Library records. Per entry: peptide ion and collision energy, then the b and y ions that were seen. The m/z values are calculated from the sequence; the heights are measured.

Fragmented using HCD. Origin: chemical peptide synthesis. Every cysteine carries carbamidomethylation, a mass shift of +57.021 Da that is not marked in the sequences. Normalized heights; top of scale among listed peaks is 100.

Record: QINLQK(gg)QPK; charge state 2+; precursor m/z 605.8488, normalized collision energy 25
```text
• 147.113 : 2 y1
• 242.150 : 7 b2
• 244.166 : 14 y2
• 356.193 : 3 b3
• 372.224 : 4 y3
• 428.256 : 2 y6++
• 469.277 : 2 b4
• 485.277 : 6 y7++
• 541.819 : 2 y8++
• 597.336 : 100 b5
• 614.362 : 12 y4
• 742.421 : 14 y5
• 839.473 : 1 b6
• 855.505 : 6 y6
• 967.532 : 3 b7
• 969.548 : 22 y7
```

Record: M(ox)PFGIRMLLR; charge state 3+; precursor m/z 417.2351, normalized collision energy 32
```text
• 175.119 : 21 y1
• 288.203 : 8 y2
• 344.718 : 3 y5++
• 401.287 : 6 y3
• 429.771 : 100 y7++
• 503.305 : 49 y8++
• 532.328 : 12 y4
• 551.831 : 65 y9++
```

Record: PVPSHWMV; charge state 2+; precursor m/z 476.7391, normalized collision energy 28
```text
• 118.086 : 9 y1
• 197.128 : 48 b2
• 249.127 : 4 y2
• 352.679 : 8 b6++
• 378.679 : 12 y6++
• 518.272 : 7 b5
• 572.265 : 11 y4
• 659.297 : 5 y5
• 704.352 : 4 b6
• 756.350 : 100 y6
• 855.418 : 8 y7
```

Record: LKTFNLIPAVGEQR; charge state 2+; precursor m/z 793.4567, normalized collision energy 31
```text
• 175.119 : 4 y1
• 242.186 : 16 b2
• 303.178 : 8 y2
• 343.234 : 7 b3
• 489.242 : 6 y4
• 490.302 : 2 b4
• 588.310 : 4 y5
• 604.345 : 3 b5
• 659.347 : 2 y6
• 717.429 : 9 b6
• 736.915 : 5 y13++
• 756.400 : 100 y7
• 830.513 : 14 b7
• 869.484 : 26 y8
• 982.568 : 12 y9
• 1096.611 : 14 y10
• 1243.679 : 11 y11
• 1344.727 : 18 y12
```

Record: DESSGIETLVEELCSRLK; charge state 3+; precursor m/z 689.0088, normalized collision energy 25
```text
• 245.077 : 33 b2
• 332.109 : 7 b3
• 674.369 : 3 y11++
• 738.890 : 16 y12++
• 795.432 : 7 y13++
• 823.943 : 28 y14++
• 867.459 : 33 y15++
• 910.975 : 100 y16++
```

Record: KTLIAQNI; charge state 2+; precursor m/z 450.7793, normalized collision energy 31
```text
• 132.102 : 46 y1
• 230.150 : 16 b2
• 246.145 : 60 y2
• 264.181 : 8 b5++
• 343.234 : 30 b3
• 374.203 : 4 y3
• 385.232 : 3 b7++
• 445.241 : 6 y4
• 456.318 : 100 b4
• 527.355 : 71 b5
• 655.414 : 44 b6
• 769.457 : 24 b7
```

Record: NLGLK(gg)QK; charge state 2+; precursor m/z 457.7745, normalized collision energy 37
```text
• 147.113 : 9 y1
• 228.134 : 29 b2
• 275.171 : 20 y2
• 285.156 : 23 b3
• 517.309 : 50 y3
• 630.393 : 32 y4
• 687.415 : 100 y5
• 800.499 : 13 y6
```

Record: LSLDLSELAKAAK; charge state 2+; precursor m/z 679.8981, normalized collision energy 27
```text
• 147.113 : 14 y1
• 201.123 : 32 b2
• 218.150 : 11 y2
• 289.187 : 18 y3
• 314.207 : 4 b3
• 417.282 : 13 y4
• 429.234 : 52 b4
• 465.785 : 8 y9++
• 488.319 : 16 y5
• 523.298 : 19 y10++
• 542.318 : 10 b5
• 571.327 : 5 b11++
• 579.840 : 83 y11++
• 601.403 : 16 y6
• 623.356 : 77 y12++
• 629.350 : 4 b6
• 730.446 : 25 y7
• 758.393 : 5 b7
• 817.478 : 100 y8
• 871.477 : 4 b8
• 930.562 : 45 y9
• 942.514 : 5 b9
• 1045.589 : 58 y10
• 1070.609 : 3 b10
• 1141.646 : 9 b11
• 1158.673 : 24 y11
• 1212.683 : 14 b12
• 1245.705 : 10 y12
```

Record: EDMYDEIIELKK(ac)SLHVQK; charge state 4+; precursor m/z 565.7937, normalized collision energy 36
```text
• 147.113 : 18 y1
• 245.077 : 100 b2
• 275.171 : 19 y2
• 374.240 : 18 y3
• 441.264 : 15 y7++
• 505.311 : 14 y8++
• 511.299 : 20 y4
• 561.853 : 44 y9++
• 626.375 : 57 y10++
• 682.917 : 72 y11++
• 711.415 : 18 y6
• 739.459 : 18 y12++
• 803.980 : 17 y13++
• 861.493 : 17 y14++
• 881.520 : 63 y7
• 1009.615 : 34 y8
• 1122.699 : 31 y9
• 1251.742 : 12 y10
```

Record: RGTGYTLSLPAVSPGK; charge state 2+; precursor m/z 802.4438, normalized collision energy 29
```text
• 147.113 : 18 y1
• 204.134 : 18 y2
• 301.187 : 100 y3
• 388.219 : 47 y4
• 487.287 : 4 y5
• 523.785 : 5 b10++
• 559.304 : 2 b11++
• 652.354 : 2 b13++
• 655.377 : 19 y7
• 749.394 : 8 b7
• 836.426 : 7 b8
• 949.510 : 39 b9
• 1117.600 : 16 b11
• 1216.668 : 32 b12
• 1303.700 : 55 b13
• 1457.775 : 3 b15
```

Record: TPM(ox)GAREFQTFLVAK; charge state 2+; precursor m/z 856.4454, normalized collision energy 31
```text
• 147.113 : 41 y1
• 199.108 : 4 b2
• 218.150 : 100 y2
• 317.218 : 50 y3
• 430.302 : 20 y4
• 517.740 : 18 b9++
• 568.264 : 42 b10++
• 577.371 : 9 y5
• 641.798 : 66 b11++
• 678.419 : 5 y6
• 698.340 : 50 b12++
• 747.874 : 8 b13++
• 805.922 : 6 y14++
• 1034.472 : 10 b9
• 1135.520 : 15 b10
• 1282.589 : 20 b11
• 1395.673 : 17 b12
• 1494.741 : 14 b13
• 1565.778 : 8 b14
```

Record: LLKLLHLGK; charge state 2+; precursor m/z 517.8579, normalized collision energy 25
```text
• 147.113 : 6 y1
• 204.134 : 18 y2
• 227.175 : 27 b2
• 317.218 : 16 y3
• 355.270 : 8 b3
• 404.774 : 100 y7++
• 416.294 : 1 b7++
• 444.805 : 3 b8++
• 454.277 : 21 y4
• 461.316 : 37 y8++
• 468.354 : 19 b4
• 567.361 : 29 y5
• 581.438 : 10 b5
• 680.445 : 51 y6
• 718.497 : 14 b6
• 808.540 : 74 y7
• 831.581 : 15 b7
• 888.603 : 6 b8
• 921.624 : 6 y8
```

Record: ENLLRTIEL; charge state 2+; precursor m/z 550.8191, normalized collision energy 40
```text
• 132.102 : 75 y1
• 244.093 : 56 b2
• 261.145 : 6 y2
• 357.177 : 14 b3
• 364.208 : 1 b6++
• 470.261 : 2 b4
• 626.362 : 21 b5
• 631.377 : 69 y5
• 727.410 : 37 b6
• 744.461 : 100 y6
• 840.494 : 21 b7
• 857.545 : 62 y7
• 969.536 : 18 b8
• 971.588 : 10 y8
```

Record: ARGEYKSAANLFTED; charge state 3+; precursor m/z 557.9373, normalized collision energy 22
```text
• 134.045 : 84 y1
• 228.146 : 2 b2
• 263.087 : 35 y2
• 364.135 : 33 y3
• 414.210 : 6 b4
• 432.222 : 2 b8++
• 467.741 : 5 b9++
• 511.203 : 7 y4
• 524.762 : 14 b10++
• 577.273 : 9 b5
• 581.304 : 59 b11++
• 624.288 : 2 y5
• 654.838 : 84 b12++
• 705.368 : 80 b6
• 769.884 : 100 b14++
• 792.400 : 1 b7
• 863.437 : 1 b8
• 934.474 : 2 b9
```